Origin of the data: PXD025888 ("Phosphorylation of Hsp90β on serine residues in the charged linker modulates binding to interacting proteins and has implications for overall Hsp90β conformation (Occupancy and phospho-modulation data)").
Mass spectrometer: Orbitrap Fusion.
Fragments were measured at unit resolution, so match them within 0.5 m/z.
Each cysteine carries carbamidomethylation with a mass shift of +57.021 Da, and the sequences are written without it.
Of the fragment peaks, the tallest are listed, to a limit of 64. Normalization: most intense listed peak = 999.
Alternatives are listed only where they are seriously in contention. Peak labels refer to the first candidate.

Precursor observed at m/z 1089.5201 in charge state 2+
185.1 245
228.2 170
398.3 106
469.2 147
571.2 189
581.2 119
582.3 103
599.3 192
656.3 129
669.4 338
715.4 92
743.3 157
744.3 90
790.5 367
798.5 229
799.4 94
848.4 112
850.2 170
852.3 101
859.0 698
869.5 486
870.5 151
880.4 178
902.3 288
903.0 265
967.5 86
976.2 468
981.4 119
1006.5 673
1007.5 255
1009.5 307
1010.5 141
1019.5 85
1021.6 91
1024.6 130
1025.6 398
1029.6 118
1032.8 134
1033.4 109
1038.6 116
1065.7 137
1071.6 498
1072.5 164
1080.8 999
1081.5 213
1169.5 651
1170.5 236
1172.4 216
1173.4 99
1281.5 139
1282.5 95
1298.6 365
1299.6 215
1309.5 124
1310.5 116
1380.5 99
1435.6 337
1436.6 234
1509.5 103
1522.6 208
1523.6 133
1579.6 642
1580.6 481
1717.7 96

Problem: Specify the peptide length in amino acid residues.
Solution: Peptide length = 19 residues.

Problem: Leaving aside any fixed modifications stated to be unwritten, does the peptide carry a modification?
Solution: Yes, this peptide has a heavy SILAC label on R19.

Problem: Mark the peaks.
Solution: 185.1 = y(1), 228.2 = b(2), 398.3 = y(3), 469.2 = y(4), 571.2 = a(5), 581.2 = b(5)-H2O, 599.3 = b(5), 656.3 = b(6), 669.4 = y(6), 715.4 = a(7), 743.3 = b(7), 744.3 = b(7) M+1, 790.5 = y(14)++, 798.5 = y(7), 799.4 = y(7) M+1, 852.3 = a(8) or y(8)-NH3, 859.0 = y(15)++, 869.5 = y(8), 870.5 = y(8) M+1, 880.4 = b(8), 902.3 = y(16)++, 976.2 = y(17)++, 1006.5 = y(9), 1007.5 = y(9) M+1, 1009.5 = b(9), 1010.5 = b(9) M+1, 1080.8 = parent-H2O++, 1169.5 = y(10), 1170.5 = y(10) M+1, 1172.4 = b(10), 1173.4 = b(10) M+1, 1298.6 = y(11), 1299.6 = y(11) M+1, 1309.5 = b(11), 1310.5 = b(11) M+1, 1380.5 = b(12), 1435.6 = y(12), 1436.6 = y(12) M+1, 1509.5 = b(13), 1522.6 = y(13), 1523.6 = y(13) M+1, 1579.6 = y(14), 1580.6 = y(14) M+1

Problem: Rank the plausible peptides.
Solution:
1. LNFSHGSHEYHAESIANVR(+10) 99%

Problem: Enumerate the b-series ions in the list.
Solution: b2, b5, b6, b7, b8, b9, b10, b11, b12 and b13.